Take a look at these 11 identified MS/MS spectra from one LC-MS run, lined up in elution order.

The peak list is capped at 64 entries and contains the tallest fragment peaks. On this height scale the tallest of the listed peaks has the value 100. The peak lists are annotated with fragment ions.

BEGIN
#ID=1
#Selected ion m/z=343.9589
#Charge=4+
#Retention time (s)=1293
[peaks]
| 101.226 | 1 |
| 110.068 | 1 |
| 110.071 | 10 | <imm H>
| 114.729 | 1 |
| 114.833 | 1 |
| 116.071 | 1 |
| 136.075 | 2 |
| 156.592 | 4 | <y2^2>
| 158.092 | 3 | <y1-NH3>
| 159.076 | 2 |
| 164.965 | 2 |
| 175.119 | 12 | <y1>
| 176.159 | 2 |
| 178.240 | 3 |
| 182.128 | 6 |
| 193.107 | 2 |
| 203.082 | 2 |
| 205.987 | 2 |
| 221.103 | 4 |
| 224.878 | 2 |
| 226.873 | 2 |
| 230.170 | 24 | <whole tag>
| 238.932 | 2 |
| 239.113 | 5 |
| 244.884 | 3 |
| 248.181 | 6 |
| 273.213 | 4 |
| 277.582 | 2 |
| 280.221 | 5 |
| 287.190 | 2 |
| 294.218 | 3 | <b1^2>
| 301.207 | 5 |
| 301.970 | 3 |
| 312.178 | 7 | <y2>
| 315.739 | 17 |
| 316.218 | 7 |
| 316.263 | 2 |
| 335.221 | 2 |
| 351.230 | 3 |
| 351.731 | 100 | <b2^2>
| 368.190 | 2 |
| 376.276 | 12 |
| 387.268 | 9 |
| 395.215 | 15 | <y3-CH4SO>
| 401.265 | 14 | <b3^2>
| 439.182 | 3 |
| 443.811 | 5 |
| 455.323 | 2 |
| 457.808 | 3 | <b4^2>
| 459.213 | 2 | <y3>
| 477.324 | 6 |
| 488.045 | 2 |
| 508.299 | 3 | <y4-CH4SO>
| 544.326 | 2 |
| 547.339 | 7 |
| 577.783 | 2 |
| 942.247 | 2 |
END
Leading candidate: [TMT6plex]-K[TMT6plex]DVLM[Oxidation]HR
How sure: 99%
Mods: a TMT 6/10/11-plex tag on the N-terminus, a TMT 6/10/11-plex tag on K1 and oxidation on M5 | Calculated mass: 1371.8062 Da | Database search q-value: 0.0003 | Protein match: Cytosolic non-specific dipeptidase (CNDP2, A0ABI7X4T6) | Position in protein: 302-308 | Observed mass: 1371.806 Da | Order taken from the database: none

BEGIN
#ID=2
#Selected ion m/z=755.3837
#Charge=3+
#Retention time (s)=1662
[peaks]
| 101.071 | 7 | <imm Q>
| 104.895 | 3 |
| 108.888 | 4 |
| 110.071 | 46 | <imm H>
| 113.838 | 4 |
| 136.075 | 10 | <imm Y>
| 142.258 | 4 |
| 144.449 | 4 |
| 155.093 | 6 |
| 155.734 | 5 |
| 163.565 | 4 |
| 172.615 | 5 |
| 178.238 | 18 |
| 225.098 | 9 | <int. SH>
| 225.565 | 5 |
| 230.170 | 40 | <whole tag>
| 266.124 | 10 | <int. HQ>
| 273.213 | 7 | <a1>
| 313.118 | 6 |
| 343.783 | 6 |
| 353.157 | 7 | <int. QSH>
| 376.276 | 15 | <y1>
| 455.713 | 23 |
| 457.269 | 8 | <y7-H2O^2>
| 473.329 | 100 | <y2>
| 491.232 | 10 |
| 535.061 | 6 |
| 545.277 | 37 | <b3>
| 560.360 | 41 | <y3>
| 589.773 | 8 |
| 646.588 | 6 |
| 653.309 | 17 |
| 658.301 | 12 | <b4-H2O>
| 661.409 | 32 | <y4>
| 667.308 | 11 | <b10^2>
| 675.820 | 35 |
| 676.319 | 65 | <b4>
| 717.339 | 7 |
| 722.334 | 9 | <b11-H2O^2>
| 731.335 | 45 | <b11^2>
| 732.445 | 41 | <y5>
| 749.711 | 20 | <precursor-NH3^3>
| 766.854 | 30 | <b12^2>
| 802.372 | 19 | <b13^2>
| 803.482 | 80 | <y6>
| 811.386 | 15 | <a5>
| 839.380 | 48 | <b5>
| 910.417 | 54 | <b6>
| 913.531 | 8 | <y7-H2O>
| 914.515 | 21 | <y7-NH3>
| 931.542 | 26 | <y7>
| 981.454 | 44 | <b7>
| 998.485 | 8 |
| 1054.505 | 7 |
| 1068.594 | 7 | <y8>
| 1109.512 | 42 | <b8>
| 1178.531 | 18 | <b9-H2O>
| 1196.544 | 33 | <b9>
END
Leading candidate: [TMT6plex]-AEDMYAAQSHQAATSPK[TMT6plex]
How sure: 99%
Mods: a TMT 6/10/11-plex tag on the N-terminus and a TMT 6/10/11-plex tag on K17 | Calculated mass: 2263.1309 Da | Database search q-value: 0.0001 | Protein match: G-protein coupled receptors family 3 profile domain-containing protein (GPRC5C, A0ABI8AC25) | Position in protein: 510-526 | Observed mass: 2263.129 Da | Order taken from the database: A1-D3

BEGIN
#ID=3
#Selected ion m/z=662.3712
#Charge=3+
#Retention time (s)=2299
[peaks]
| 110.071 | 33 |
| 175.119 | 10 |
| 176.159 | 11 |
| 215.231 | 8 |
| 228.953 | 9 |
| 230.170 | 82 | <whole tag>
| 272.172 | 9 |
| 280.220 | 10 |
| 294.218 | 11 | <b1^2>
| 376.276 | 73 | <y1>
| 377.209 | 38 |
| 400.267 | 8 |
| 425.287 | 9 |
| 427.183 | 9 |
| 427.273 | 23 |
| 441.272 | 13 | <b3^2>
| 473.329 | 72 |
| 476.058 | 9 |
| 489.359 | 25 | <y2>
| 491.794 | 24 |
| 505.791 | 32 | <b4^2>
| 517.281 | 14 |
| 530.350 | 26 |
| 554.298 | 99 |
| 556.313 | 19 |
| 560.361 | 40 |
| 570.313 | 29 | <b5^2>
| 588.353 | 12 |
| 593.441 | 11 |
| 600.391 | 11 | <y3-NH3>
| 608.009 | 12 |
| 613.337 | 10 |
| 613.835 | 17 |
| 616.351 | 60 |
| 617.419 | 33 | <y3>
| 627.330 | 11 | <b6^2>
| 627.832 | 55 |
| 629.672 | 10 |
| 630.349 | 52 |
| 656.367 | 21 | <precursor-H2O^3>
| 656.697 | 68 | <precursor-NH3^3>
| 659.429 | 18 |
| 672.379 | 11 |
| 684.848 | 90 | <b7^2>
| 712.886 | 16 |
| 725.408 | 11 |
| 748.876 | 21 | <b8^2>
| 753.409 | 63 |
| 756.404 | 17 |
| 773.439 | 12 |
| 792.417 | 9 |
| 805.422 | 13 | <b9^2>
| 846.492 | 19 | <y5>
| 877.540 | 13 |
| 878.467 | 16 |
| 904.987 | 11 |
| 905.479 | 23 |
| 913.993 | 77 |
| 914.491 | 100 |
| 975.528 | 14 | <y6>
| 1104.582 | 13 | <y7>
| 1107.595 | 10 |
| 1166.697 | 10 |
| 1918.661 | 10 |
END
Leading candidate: [TMT6plex]-K[TMT6plex]YMEENDQLK[TMT6plex]
How sure: 99%
Mods: a TMT 6/10/11-plex tag on the N-terminus, a TMT 6/10/11-plex tag on K1 and a TMT 6/10/11-plex tag on K10 | Calculated mass: 1984.0908 Da | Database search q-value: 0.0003 | Protein match: B-cell receptor-associated protein (BCAP31, A0ABI7VTQ7) | Position in protein: 266-275 | Observed mass: 1984.092 Da | Order taken from the database: Y2-M3

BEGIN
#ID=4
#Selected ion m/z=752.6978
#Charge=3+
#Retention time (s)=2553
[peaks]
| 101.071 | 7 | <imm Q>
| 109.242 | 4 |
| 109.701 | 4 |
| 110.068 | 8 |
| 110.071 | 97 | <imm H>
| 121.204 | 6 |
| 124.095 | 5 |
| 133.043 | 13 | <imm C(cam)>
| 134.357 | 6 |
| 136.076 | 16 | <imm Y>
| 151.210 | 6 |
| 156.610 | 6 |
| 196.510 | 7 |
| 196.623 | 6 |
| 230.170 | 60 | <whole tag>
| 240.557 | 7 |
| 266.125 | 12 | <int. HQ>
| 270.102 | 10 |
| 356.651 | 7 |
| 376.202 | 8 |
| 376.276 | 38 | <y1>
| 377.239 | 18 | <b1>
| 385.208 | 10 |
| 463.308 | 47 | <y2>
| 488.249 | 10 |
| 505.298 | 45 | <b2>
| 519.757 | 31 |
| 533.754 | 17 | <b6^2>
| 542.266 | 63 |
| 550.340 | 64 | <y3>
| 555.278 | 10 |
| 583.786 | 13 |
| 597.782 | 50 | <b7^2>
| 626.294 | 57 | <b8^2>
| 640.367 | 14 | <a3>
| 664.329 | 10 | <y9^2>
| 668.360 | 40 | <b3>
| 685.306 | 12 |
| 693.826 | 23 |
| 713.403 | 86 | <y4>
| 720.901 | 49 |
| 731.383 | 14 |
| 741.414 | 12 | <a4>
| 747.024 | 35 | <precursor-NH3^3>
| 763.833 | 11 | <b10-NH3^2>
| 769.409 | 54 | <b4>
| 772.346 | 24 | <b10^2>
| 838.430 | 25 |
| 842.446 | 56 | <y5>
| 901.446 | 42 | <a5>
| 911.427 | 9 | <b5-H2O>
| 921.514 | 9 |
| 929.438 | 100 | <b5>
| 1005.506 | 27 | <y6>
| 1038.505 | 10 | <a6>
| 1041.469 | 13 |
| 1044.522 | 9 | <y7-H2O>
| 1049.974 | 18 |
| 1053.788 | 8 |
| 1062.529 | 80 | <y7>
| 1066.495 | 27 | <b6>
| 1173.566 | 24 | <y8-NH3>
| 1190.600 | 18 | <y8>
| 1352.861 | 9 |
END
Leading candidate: [TMT6plex]-FQYTC[Carbamidomethyl]HQGYEYSSK[TMT6plex]
How sure: 99%
Mods: a TMT 6/10/11-plex tag on the N-terminus, carbamidomethylation on C5 and a TMT 6/10/11-plex tag on K14 | Calculated mass: 2255.0723 Da | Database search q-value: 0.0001 | Protein match: Sushi domain-containing protein (CFH, A0ABI7ZF47) | Position in protein: 233-246 | Observed mass: 2255.072 Da | Order taken from the database: none

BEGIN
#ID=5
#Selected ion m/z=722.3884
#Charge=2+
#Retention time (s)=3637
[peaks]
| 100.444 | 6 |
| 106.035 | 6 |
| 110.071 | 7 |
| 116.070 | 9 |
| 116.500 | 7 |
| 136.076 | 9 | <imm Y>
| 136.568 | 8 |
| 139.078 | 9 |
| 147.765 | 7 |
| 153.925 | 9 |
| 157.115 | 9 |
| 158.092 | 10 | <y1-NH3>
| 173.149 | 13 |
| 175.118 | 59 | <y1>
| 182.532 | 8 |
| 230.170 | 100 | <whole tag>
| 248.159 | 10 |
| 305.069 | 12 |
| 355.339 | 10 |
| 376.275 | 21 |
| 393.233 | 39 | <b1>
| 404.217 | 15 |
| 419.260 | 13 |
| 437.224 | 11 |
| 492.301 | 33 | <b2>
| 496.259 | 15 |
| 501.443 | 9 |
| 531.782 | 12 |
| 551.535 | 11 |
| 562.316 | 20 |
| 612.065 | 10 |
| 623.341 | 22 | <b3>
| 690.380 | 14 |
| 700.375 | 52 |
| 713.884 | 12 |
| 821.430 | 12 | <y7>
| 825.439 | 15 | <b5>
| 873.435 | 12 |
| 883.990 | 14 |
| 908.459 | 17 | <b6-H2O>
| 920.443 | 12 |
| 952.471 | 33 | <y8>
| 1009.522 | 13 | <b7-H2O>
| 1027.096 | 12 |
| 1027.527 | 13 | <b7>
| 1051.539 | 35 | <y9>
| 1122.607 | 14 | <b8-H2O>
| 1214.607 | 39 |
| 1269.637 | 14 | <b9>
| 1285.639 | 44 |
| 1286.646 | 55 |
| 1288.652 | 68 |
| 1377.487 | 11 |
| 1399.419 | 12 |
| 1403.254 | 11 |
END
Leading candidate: [TMT6plex]-YVMTTTTLER
How sure: 99%
Mods: a TMT 6/10/11-plex tag on the N-terminus | Calculated mass: 1442.7642 Da | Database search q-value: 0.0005 | Protein match: Eukaryotic translation initiation factor 2 subunit 1 (EIF2S1, A0ABI8AB23) | Position in protein: 235-244 | Observed mass: 1442.762 Da | Order taken from the database: L8-E9

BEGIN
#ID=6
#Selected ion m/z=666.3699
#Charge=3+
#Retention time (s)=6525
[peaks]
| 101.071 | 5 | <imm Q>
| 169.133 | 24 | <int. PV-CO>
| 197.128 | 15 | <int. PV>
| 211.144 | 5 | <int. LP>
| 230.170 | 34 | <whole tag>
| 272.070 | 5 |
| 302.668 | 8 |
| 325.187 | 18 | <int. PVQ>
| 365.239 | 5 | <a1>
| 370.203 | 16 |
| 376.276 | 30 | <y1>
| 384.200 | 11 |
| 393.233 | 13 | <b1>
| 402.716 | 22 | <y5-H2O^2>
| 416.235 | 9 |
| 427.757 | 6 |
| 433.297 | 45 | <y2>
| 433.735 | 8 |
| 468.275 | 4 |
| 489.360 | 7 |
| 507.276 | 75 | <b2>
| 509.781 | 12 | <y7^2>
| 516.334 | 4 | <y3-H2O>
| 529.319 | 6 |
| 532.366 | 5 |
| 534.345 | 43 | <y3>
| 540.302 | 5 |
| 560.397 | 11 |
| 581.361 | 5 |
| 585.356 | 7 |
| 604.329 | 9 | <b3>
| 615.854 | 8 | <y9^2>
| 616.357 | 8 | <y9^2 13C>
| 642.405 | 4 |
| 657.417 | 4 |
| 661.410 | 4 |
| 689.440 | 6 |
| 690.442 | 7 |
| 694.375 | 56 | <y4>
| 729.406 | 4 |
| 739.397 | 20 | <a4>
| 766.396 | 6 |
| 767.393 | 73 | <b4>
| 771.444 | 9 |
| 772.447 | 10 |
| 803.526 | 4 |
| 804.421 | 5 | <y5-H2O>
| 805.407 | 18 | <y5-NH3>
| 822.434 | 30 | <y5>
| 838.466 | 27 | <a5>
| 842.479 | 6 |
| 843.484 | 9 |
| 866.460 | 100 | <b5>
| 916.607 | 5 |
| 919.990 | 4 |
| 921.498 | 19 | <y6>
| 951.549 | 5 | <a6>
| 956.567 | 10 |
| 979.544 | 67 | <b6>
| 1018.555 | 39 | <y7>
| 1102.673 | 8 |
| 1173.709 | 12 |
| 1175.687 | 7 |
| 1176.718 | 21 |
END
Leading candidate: [TMT6plex]-YNPYVLPVQC[Carbamidomethyl]TGK[TMT6plex]
How sure: 99%
Mods: a TMT 6/10/11-plex tag on the N-terminus, carbamidomethylation on C10 and a TMT 6/10/11-plex tag on K13 | Calculated mass: 1996.0858 Da | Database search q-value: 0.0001 | Protein match: Sodium/potassium-transporting ATPase subunit beta (ATP1B1, A0ABI7W9M3) | Position in protein: 204-216 | Observed mass: 1996.088 Da | Order taken from the database: none

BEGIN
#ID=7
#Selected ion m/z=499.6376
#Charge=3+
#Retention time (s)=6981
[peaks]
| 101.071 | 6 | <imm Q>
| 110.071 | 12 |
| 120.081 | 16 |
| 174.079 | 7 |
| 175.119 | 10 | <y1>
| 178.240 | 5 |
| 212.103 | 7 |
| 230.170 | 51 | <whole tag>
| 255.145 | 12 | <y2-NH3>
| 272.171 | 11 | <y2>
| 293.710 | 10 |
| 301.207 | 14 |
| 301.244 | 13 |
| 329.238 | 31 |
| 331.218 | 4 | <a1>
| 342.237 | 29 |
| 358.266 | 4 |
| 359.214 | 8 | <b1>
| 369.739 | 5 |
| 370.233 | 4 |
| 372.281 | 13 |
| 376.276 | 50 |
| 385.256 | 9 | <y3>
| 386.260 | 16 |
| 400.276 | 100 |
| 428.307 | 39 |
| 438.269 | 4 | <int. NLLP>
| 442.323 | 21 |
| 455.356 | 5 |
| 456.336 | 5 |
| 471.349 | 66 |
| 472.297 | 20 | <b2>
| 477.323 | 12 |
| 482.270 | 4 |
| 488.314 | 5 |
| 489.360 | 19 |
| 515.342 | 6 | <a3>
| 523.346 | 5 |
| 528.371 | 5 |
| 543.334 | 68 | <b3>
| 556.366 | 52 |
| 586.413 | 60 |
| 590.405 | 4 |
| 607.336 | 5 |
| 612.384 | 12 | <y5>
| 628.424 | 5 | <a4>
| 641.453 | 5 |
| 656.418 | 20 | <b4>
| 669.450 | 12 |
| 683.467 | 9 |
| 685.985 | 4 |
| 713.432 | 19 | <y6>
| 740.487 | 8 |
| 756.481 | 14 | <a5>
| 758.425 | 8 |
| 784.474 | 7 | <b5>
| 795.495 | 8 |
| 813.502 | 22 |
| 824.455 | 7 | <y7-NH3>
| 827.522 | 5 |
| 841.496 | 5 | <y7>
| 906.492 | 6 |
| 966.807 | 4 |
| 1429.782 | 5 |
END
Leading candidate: [TMT6plex]-EIAIQTNLLPR
How sure: 99%
Mods: a TMT 6/10/11-plex tag on the N-terminus | Calculated mass: 1495.8925 Da | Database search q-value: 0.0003 | Protein match: Podocalyxin (PODXL, A0ABI7WQR9) | Position in protein: 432-442 | Observed mass: 1495.891 Da | Order taken from the database: N7-L8

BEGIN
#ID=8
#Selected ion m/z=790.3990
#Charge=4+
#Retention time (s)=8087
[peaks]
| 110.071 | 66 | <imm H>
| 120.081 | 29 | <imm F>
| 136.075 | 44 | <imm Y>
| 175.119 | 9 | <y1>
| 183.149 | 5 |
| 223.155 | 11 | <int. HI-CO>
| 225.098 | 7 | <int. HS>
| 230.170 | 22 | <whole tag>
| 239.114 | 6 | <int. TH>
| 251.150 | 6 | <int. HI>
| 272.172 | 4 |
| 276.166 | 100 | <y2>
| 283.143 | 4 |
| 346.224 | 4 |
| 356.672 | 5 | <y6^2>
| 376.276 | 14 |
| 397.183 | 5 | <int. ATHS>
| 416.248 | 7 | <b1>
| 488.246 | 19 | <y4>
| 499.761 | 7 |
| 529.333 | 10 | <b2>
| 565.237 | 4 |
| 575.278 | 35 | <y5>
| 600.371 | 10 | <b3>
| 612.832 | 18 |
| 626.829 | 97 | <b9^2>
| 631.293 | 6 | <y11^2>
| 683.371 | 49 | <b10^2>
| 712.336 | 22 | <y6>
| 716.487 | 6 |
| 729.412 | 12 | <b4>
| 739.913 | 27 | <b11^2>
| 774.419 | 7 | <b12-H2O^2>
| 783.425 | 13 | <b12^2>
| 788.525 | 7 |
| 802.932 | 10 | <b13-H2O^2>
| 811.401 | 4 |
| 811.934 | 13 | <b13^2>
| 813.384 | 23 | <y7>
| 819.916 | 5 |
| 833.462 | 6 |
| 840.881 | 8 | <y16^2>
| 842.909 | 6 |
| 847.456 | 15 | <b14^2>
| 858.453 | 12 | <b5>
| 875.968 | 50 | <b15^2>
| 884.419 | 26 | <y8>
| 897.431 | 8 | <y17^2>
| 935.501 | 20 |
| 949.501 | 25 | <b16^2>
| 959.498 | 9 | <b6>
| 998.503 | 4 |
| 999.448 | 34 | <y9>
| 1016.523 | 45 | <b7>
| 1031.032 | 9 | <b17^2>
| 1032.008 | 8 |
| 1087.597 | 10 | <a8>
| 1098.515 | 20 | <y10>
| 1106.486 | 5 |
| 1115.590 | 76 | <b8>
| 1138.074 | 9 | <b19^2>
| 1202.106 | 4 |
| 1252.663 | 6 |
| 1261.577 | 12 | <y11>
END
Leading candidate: [TMT6plex]-WLAEETGVHIISGAGFYVDATHSPDTR
How sure: 99%
Mods: a TMT 6/10/11-plex tag on the N-terminus | Calculated mass: 3157.5672 Da | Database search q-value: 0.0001 | Protein match: N-acetyltaurine hydrolase (PTER, A0ABI7YS32) | Position in protein: 127-153 | Observed mass: 3157.567 Da | Order taken from the database: P24-D25

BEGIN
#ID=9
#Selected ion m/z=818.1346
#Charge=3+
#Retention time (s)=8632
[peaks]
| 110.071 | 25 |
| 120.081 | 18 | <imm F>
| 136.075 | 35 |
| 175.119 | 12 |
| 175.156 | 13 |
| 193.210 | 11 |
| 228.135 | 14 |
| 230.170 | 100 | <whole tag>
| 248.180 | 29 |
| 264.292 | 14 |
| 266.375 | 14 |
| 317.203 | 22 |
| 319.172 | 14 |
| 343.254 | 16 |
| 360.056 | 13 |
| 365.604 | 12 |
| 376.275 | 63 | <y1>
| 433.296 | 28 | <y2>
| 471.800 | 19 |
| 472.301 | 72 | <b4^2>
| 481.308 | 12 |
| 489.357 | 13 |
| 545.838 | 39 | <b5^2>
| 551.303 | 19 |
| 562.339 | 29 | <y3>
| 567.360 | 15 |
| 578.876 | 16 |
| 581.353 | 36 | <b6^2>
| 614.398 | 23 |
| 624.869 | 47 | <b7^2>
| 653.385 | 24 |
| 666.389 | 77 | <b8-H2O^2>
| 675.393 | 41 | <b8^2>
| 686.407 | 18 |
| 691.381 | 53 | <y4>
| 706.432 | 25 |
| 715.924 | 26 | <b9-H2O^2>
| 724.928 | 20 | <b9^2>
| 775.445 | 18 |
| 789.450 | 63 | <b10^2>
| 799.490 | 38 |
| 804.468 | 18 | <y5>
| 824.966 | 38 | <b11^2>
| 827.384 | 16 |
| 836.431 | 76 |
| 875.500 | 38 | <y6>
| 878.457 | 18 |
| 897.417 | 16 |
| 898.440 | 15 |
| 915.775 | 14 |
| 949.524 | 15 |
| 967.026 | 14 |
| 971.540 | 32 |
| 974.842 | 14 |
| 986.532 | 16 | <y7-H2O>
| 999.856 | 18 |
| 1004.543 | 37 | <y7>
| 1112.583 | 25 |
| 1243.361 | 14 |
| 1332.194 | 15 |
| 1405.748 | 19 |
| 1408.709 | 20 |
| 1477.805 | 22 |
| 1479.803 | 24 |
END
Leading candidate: [TMT6plex]-K[TMT6plex]LQDFASTVEALEEGK[TMT6plex]
How sure: 99%
Mods: a TMT 6/10/11-plex tag on the N-terminus, a TMT 6/10/11-plex tag on K1 and a TMT 6/10/11-plex tag on K16 | Calculated mass: 2451.3829 Da | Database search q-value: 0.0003 | Protein match: Myosin heavy chain 11 (MYH11, A0ABI7XLU1) | Position in protein: 1386-1401 | Observed mass: 2451.382 Da | Order taken from the database: K1-D4

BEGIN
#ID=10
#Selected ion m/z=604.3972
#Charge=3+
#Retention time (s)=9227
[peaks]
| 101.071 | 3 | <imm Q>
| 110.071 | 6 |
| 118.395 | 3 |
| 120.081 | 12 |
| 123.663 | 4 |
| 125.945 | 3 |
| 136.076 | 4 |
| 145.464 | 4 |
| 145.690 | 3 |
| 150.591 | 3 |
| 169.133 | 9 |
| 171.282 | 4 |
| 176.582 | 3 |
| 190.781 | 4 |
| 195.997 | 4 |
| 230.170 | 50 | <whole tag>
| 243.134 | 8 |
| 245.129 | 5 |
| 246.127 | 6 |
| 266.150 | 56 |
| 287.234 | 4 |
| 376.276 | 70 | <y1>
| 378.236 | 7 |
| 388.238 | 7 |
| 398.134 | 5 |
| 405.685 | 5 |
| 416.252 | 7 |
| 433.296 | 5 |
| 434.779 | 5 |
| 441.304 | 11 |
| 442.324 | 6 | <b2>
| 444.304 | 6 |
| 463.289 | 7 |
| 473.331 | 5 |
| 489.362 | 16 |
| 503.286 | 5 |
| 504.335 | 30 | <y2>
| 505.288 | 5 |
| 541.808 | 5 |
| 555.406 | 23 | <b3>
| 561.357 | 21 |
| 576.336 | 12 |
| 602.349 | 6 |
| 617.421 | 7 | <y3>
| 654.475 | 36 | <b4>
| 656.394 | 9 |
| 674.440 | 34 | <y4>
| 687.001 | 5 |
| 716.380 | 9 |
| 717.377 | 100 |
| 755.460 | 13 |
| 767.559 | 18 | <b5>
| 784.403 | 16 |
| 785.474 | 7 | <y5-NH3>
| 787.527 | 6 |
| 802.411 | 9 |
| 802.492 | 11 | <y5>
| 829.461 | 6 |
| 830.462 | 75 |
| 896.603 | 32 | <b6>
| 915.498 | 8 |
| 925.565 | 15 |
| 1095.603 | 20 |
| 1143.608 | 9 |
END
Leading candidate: [TMT6plex]-VLLVLELQGLQK[TMT6plex]
How sure: 99%
Mods: a TMT 6/10/11-plex tag on the N-terminus and a TMT 6/10/11-plex tag on K12 | Calculated mass: 1810.1698 Da | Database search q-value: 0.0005 | Protein match: Glucosidase II alpha subunit (GANAB, A0ABI8ARR4) | Position in protein: 85-96 | Observed mass: 1810.170 Da | Order taken from the database: V1-L2

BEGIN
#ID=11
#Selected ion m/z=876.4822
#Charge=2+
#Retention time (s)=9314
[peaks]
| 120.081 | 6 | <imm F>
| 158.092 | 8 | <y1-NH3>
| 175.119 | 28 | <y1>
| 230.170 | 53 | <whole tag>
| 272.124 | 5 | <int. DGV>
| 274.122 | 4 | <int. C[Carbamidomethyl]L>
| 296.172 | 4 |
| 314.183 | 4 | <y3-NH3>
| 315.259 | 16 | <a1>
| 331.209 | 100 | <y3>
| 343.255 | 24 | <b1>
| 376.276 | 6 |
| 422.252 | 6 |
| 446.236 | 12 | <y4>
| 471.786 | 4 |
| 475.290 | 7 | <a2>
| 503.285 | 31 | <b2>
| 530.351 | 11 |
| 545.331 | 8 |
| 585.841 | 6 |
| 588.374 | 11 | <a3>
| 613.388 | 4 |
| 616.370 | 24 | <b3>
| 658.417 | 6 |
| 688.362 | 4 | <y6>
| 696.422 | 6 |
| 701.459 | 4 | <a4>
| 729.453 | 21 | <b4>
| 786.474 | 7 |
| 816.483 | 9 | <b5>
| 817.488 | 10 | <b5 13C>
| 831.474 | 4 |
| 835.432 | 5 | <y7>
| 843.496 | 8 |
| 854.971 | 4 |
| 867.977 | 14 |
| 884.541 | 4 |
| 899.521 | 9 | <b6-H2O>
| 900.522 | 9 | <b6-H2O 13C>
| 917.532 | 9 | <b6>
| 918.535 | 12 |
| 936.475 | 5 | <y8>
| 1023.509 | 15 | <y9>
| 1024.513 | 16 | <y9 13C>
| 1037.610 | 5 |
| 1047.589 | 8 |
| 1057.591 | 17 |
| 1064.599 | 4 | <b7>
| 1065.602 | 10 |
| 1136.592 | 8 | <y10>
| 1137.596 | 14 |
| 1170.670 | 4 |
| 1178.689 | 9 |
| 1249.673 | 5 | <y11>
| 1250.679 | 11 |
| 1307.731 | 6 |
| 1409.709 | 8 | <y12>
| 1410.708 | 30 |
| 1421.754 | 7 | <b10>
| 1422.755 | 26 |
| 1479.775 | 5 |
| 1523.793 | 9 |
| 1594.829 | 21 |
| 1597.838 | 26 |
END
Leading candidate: [TMT6plex]-LC[Carbamidomethyl]LISTFLEDGVR
How sure: 99%
Mods: a TMT 6/10/11-plex tag on the N-terminus and carbamidomethylation on C2 | Calculated mass: 1750.9490 Da | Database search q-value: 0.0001 | Protein match: Surfeit locus protein 4 (SURF4, A0ABI7VTG1) | Position in protein: 37-49 | Observed mass: 1750.950 Da | Order taken from the database: L8-E9, G11-V12

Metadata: Sample from Felis catus. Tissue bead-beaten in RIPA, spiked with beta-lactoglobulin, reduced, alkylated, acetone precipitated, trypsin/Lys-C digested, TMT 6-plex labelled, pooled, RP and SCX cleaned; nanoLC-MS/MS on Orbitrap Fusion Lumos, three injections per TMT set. Sample conditions: material: kidney medulla. Cleavage enzyme: trypsin. MS instrument: Orbitrap Fusion Lumos.